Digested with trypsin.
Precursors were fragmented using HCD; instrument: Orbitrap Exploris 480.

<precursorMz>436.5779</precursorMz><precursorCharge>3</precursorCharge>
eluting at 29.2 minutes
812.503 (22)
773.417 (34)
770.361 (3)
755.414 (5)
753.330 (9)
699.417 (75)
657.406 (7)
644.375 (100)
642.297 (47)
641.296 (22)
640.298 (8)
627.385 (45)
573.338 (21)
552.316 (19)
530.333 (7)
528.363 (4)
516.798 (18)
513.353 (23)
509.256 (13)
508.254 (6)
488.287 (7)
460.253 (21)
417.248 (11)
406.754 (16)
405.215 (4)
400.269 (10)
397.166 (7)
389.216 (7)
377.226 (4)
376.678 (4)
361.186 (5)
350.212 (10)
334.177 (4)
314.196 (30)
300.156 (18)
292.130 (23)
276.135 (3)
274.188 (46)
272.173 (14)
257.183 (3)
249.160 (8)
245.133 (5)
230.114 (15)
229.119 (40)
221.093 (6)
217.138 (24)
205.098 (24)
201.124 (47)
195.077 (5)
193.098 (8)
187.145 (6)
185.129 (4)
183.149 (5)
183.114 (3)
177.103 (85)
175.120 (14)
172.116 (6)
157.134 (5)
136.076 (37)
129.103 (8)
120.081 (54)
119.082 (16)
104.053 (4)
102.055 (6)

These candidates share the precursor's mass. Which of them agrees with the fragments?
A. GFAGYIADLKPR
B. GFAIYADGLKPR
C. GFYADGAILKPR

Option A. How many b and y ions does each candidate match? 14 for A, 11 for B and 7 for C.

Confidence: 99%
Ions assigned: imm(F) 120.081 | imm(Y) 136.076 | y1 175.120 | a2 177.103 | b2 205.098 | y4++ 257.183 | y2 272.173 | b3 276.135 | internal AGY 292.130 | internal IAD 300.156 | internal GYI 334.177 | y6++ 350.212 | y3 400.269 | internal AGYI 405.215 | y7++ 406.754 | y8++ 488.287 | y4 513.353 | y9++ 516.798 | y10++ 552.316 | y6 699.417 | y7 812.503